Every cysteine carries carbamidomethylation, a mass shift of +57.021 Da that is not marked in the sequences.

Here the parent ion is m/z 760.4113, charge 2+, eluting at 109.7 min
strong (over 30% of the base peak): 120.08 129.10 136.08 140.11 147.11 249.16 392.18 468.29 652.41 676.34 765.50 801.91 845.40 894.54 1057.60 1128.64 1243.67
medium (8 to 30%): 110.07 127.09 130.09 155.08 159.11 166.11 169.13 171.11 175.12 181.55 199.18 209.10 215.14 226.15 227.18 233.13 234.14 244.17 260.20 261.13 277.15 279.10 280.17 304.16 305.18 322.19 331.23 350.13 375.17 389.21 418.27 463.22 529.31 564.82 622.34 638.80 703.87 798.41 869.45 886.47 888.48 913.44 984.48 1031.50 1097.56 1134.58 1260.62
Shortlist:
#1 LYDAYELK(+56.03)HALK: 90%
Precursor mass error: -0.1 ppm | Explained intensity: 58% | Bonds covered: 11 of 11 | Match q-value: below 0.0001 | Precursor neutral mass: 1518.808 Da
Ions assigned: 110.07 is immonium H; 129.10 is y1-18; 130.09 is y1-17; 136.08 is immonium Y; 147.11 is y1; 209.10 is int(HA); 249.16 is a2; 260.20 is y2; 277.15 is b2; 279.10 is int(YD); 322.19 is int(K(+56.03)H); 331.23 is y3; 350.13 is int(YDA); 392.18 is b3; 463.22 is b4; 468.29 is y4; 529.31 is y8(2+); 564.82 is y9(2+); 622.34 is y10(2+); 652.41 is y5; 703.87 is y11(2+); 765.50 is y6; 894.54 is y7; 1057.60 is y8; 1128.64 is y9; 1243.67 is y10; 1260.62 is b10

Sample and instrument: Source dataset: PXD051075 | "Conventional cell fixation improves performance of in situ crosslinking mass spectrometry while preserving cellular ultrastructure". Organisms in this study: Escherichia coli and Homo sapiens. Recorded for this sample: strain: A549; material: cells; treatment: no fixation; dose: 1 mM labeling reagent; time: 30 min labeling; medium: Ham's F-12K with 10% FBS. Cleavage enzyme: trypsin. The peptide ions were fragmented by HCD; the mass spectrometer was Orbitrap Eclipse.